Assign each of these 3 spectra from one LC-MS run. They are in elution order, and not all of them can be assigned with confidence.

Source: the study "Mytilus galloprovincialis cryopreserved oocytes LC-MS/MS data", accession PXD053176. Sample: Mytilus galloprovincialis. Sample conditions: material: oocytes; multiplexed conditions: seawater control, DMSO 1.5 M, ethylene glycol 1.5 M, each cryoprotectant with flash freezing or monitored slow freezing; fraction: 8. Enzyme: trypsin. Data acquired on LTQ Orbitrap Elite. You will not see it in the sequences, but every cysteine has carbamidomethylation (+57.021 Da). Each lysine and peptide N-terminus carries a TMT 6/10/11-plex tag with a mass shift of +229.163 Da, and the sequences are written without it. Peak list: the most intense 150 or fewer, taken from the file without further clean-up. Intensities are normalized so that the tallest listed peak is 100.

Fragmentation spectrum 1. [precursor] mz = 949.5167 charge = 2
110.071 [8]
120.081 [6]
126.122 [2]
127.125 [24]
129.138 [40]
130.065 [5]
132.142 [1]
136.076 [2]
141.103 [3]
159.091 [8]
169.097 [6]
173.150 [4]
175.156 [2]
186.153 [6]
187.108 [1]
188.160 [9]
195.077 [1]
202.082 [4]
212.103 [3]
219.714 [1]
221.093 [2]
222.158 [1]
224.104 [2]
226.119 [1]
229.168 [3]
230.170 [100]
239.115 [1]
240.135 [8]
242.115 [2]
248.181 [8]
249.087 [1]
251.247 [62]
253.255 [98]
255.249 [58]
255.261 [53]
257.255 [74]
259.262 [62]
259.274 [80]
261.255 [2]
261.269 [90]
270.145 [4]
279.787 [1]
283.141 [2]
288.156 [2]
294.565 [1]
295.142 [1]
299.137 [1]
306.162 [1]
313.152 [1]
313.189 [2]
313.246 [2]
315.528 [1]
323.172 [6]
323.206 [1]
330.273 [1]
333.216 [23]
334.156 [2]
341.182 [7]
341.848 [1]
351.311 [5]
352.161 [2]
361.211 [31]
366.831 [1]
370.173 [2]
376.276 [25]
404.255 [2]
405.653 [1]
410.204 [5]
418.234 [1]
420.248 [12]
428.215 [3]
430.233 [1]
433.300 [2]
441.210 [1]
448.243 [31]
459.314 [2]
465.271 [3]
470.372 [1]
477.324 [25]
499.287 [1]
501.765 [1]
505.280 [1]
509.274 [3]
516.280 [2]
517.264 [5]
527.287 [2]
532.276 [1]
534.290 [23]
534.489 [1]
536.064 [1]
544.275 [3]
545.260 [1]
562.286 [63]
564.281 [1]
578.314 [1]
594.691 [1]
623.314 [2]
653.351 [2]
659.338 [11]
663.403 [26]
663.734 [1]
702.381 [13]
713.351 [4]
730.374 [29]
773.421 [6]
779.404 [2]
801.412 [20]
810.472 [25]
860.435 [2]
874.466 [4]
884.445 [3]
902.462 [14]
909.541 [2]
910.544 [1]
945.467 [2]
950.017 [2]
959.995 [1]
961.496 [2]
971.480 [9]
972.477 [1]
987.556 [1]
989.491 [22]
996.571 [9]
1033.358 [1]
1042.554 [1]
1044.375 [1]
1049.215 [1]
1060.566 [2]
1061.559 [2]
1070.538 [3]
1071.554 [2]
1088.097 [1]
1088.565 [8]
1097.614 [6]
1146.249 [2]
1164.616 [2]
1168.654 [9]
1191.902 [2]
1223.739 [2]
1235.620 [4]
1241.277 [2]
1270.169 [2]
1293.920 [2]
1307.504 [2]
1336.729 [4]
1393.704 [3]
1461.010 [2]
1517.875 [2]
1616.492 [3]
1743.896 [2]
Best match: MSNPAATSVFWTK, 99%
Precursor error: +0.8 ppm
Matched intensity: 47%
Taxon: Mytilus galloprovincialis
Peak annotations: 120.081 is imm F | 126.122 is reporter ion | 127.125 is reporter ion | 129.138 is reporter ion | 159.091 is imm W | 230.170 is intact tag | 240.135 is internal PAA | 270.145 is internal TSV-H2O | 283.141 is internal NPA | 288.156 is internal TSV | 299.137 is internal SNP | 333.216 is a1 | 341.182 is internal PAAT | 361.211 is b1 | 370.173 is internal SNPA | 376.276 is y1 | 420.248 is a2 | 428.215 is internal PAATS | 430.233 is b2-H2O | 448.243 is b2 | 459.314 is y2-H2O | 477.324 is y2 | 534.290 is a3 | 544.275 is b3-H2O | 545.260 is b3-NH3 | 562.286 is b3 | 659.338 is b4 | 663.403 is y3 | 702.381 is a5 | 713.351 is b5-NH3 | 730.374 is b5 | 773.421 is a6 | 801.412 is b6 | 810.472 is y4 | 874.466 is a7 | 884.445 is b7-H2O | 902.462 is b7 | 909.541 is y5 | 910.544 is y5 13C | 961.496 is a8 | 971.480 is b8-H2O | 972.477 is b8-H2O 13C | 989.491 is b8 | 996.571 is y6 | 1060.566 is a9 | 1088.565 is b9 | 1097.614 is y7 | 1168.654 is y8 | 1235.620 is b10

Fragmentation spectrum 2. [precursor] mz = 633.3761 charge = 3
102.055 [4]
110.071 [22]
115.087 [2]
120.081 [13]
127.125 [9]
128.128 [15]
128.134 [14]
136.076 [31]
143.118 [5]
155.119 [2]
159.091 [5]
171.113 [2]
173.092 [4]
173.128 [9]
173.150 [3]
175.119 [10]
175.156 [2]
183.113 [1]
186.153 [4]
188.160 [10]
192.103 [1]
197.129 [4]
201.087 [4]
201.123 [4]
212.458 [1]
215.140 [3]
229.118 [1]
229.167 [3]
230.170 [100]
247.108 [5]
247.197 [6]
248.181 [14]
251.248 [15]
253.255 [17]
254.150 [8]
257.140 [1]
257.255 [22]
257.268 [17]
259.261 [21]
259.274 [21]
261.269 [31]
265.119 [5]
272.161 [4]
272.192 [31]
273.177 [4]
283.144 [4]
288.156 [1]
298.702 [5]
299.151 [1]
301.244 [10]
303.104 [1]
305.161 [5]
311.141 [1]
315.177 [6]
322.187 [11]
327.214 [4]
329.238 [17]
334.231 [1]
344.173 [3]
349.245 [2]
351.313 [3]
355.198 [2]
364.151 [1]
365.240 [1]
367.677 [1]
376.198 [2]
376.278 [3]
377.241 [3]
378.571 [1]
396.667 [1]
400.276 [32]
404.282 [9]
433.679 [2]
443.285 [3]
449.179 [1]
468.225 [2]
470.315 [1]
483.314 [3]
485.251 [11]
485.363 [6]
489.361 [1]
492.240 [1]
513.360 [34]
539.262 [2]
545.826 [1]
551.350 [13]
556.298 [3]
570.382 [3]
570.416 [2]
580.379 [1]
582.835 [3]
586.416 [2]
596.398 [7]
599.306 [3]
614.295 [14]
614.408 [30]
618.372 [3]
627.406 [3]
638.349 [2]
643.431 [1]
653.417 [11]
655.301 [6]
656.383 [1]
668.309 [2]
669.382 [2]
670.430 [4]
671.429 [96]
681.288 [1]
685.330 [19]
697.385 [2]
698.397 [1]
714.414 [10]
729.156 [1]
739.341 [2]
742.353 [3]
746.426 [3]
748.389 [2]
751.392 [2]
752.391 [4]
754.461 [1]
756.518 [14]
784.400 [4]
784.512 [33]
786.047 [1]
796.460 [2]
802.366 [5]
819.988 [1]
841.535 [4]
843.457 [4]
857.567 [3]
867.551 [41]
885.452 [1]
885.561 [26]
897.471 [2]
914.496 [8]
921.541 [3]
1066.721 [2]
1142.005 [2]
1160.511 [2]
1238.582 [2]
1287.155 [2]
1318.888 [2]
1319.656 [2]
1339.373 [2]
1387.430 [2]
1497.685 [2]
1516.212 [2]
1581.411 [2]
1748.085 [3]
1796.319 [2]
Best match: ARVALTGLTVAEYFR selected as M+2, 85%
Matched intensity: 23%
Taxon: Mytilus galloprovincialis
Peak annotations: 102.055 is imm E | 120.081 is imm F | 127.125 is reporter ion | 128.128 is reporter ion | 128.134 is reporter ion | 136.076 is imm Y | 175.119 is y1 | 230.170 is intact tag | 305.161 is y2-NH3 | 322.187 is y2 | 468.225 is y3-NH3 | 485.251 is y3 | 614.295 is y4 | 668.309 is y5-NH3 | 685.330 is y5 | 784.400 is y6 | 885.452 is y7

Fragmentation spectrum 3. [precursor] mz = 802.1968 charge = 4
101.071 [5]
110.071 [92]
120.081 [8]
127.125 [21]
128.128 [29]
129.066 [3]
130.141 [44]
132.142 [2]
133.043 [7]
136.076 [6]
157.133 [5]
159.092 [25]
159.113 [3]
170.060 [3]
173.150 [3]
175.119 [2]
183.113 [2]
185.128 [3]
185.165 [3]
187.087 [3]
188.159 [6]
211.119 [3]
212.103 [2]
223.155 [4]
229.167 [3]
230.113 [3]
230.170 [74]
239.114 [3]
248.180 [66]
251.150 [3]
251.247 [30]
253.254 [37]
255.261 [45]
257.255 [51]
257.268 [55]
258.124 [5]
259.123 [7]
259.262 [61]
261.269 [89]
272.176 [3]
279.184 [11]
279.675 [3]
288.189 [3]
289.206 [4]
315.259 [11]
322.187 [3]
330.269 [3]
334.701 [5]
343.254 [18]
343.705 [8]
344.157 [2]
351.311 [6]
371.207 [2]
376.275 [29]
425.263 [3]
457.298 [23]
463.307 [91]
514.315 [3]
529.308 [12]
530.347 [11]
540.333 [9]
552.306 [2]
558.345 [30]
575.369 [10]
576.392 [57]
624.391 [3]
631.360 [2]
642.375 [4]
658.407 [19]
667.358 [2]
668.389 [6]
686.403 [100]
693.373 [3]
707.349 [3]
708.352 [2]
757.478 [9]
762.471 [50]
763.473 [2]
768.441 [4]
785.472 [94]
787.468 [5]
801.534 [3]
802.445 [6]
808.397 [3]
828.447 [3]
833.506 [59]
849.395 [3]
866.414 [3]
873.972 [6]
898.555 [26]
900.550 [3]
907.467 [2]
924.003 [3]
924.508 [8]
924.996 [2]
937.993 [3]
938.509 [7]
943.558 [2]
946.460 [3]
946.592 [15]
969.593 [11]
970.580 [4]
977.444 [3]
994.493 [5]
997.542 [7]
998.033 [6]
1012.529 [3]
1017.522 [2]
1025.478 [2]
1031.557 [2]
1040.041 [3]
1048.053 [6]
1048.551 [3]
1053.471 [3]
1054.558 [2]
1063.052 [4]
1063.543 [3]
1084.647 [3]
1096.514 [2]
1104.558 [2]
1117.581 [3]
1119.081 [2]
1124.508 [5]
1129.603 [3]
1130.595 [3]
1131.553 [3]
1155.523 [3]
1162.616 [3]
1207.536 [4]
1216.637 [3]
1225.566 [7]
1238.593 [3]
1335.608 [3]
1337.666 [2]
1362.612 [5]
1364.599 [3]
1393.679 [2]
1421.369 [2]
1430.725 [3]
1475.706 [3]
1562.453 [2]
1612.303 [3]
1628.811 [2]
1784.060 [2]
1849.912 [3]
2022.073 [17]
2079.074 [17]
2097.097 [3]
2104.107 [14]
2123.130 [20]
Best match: INTQVIACSVDSQFTHLAWISKAR selected as M+2, 80%
Peak annotations: 101.071 is imm Q | 110.071 is imm H | 120.081 is imm F | 127.125 is reporter ion | 128.128 is reporter ion | 130.141 is reporter ion | 133.043 is imm C(cam) | 159.092 is imm W | 175.119 is y1 | 230.170 is intact tag | 315.259 is a1 | 322.187 is internal HLA | 343.254 is b1 | 344.157 is internal NTQ | 371.207 is internal LAW | 457.298 is b2 | 530.347 is a3 | 540.333 is b3-H2O | 558.345 is b3 | 658.407 is a4 | 668.389 is b4-H2O | 686.403 is b4 | 757.478 is a5 | 768.441 is b5-NH3 | 785.472 is b5 | 898.555 is b6 | 969.593 is b7 | 1628.811 is b13-NH3